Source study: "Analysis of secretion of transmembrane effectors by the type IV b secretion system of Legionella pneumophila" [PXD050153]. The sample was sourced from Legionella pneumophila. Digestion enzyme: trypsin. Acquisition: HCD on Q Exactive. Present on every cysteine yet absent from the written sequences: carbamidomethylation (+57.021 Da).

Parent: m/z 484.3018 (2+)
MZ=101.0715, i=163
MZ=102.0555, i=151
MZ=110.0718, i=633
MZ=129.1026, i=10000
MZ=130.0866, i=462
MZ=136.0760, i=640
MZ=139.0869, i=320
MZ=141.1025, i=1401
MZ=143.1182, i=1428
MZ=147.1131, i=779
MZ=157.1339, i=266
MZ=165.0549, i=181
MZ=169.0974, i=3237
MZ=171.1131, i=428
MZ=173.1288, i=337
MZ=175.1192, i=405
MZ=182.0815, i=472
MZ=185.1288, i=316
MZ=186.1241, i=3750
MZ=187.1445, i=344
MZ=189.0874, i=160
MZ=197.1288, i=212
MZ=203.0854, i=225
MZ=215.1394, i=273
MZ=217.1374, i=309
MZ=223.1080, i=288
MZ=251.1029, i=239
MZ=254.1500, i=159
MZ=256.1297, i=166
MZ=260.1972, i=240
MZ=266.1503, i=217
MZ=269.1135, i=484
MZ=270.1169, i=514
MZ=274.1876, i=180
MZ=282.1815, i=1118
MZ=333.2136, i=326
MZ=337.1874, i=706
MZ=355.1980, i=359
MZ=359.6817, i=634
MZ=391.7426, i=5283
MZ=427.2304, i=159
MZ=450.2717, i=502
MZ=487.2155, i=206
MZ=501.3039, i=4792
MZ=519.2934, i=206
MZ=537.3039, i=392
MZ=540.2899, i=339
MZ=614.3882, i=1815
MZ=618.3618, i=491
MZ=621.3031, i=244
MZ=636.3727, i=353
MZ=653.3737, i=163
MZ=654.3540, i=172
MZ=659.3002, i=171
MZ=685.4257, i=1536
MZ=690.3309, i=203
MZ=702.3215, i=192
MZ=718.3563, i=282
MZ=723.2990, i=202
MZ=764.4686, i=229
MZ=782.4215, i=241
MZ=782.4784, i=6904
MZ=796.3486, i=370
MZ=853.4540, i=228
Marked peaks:
m/z 129.1026: y1-H2O
m/z 782.4784: y8
m/z 391.7426: y8++
m/z 501.3039: y5
m/z 186.1241: b2
m/z 169.0974: b2-NH3
m/z 614.3882: y6
m/z 685.4257: y7
m/z 282.1815: internal PAL
m/z 147.1131: y1
m/z 337.1874: b4-NH3
m/z 450.2717: b5-NH3
m/z 618.3618: b7-NH3
m/z 130.0866: y1-NH3
m/z 537.3039: internal PALPAS
m/z 355.1980: internal PASV
m/z 333.2136: y3
m/z 185.1288: internal AL
m/z 157.1339: internal AL-CO
m/z 764.4686: y8-H2O
m/z 266.1503: b3-NH3
m/z 256.1297: internal PAS
Proposed peptides:
#1 GKPALPASVK - 0.99
Modified residues: none | Formula: C44H78N12O12 | Calculated monoisotopic mass: 966.5862 Da | Bonds covered: 6 of 9 | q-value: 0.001 | Residues the ladder does not order: G1-K2, P6-A7, S8-V9